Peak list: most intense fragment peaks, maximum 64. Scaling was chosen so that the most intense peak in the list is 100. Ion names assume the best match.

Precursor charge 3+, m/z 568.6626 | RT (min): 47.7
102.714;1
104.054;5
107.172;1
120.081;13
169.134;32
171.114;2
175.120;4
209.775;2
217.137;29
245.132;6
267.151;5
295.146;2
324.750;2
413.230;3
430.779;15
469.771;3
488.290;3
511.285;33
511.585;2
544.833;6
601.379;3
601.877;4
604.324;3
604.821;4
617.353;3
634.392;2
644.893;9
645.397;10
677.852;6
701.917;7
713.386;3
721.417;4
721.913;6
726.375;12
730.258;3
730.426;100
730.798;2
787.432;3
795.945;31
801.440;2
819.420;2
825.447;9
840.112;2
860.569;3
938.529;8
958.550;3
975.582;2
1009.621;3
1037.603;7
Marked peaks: y13(2+) (730.426) | y14(2+) (795.945) | a2 (217.137) | y7(2+) (430.779) | imm(F) (120.081) | y11(2+)+i (645.397) | y11(2+) (644.893) | y12(2+) (701.917) | y13-17(2+) (721.913) | y9(2+) (544.833) | b2 (245.132) | imm(M) (104.054) | y1 (175.120) | y13-18(2+) (721.417) | y10(2+)+i (601.877) | y14-17(2+) (787.432) | y10(2+) (601.379) | y8-17 (958.550) | y5-17 (617.353) | y8(2+) (488.290) | y8 (975.582)
Interpretation: LMGNSLLDIIVFGRR
Posterior probability: 0.99
Measured neutral mass: 1702.966 Da

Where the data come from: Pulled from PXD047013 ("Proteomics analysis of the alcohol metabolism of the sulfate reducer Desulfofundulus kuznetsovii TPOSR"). The sample was prepared from Desulfofundulus sp. TPOSR. The digest was prepared with trypsin. For these measurements the instrument was Orbitrap Exploris 480 and fragmentation was done by HCD.